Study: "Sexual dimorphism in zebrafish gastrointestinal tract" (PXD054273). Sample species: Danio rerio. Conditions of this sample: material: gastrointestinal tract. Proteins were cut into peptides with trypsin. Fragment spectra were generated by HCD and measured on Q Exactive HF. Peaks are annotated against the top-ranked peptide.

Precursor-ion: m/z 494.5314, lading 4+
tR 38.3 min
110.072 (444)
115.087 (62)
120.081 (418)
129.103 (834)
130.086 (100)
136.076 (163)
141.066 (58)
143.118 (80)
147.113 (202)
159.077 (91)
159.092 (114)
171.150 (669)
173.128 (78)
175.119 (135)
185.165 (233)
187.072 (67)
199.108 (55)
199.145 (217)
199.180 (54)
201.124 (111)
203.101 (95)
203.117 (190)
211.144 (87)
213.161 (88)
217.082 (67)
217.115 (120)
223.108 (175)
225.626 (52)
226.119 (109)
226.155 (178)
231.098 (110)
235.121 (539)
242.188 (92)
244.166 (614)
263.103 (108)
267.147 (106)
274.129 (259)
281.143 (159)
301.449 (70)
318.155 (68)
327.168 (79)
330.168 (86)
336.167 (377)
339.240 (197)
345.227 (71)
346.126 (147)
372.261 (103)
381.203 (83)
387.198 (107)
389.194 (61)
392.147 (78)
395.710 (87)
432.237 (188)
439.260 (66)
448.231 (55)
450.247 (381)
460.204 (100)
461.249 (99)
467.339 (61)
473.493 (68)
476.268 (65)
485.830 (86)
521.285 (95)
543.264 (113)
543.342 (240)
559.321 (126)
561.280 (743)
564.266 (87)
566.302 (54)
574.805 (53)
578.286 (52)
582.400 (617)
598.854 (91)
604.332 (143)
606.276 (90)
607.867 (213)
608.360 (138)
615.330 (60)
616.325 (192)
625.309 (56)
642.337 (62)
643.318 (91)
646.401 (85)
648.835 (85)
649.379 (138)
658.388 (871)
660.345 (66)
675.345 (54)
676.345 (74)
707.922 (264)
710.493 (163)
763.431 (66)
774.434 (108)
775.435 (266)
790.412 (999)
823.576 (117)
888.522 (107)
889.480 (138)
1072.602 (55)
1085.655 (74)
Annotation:
ion	m/z
y1 +K	147.113
y2 +P	244.166
y3 +K	372.261
y5 +PI	582.400
y6 +K	710.493
y7 +L	823.576
y8++ +F	485.830
y9++ +D	543.342
y10++ +E	607.867
y11++ +T	658.388
y11+++	439.260
y12++ +V	707.922
b2 +HP	235.121
b3 +T	336.167
b4++ +P	217.115
b5 +Q	561.280
b5++	281.143
b6 +V	660.345
b7++ +T	381.203
y1-H2O	129.103
y1-NH3	130.086
y2-H2O	226.155
y4-H2O	467.339
y10-H2O++	598.854
y11-H2O++	649.379
y13-NH3++	763.431
b3-H2O	318.155
b5-H2O	543.264
b6-H2O	642.337
b6-NH3	643.318
int. VT-CO	173.128
int. PT	199.108
int. VT	201.124
int. PI	211.144
int. PQ	226.119
int. TE	231.098
int. LK	242.188
int. DF	263.103
int. TPQ	327.168
int. VTE	330.168
int. LKP	339.240
int. TED	346.126
int. EDF	392.147
H immonium	110.072
F immonium	120.081
Top candidate: HPTPQVTEDFLKPIKPK
How sure: 0.99
Calculated mass: 1974.0938 Da
Error: +1.3 ppm
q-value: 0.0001
From protein: Protein unc-93 homolog A (unc93a, Q5SPF7)
Taxon: Danio rerio
Residues whose order the peaks leave open: H1-P2, P13-I14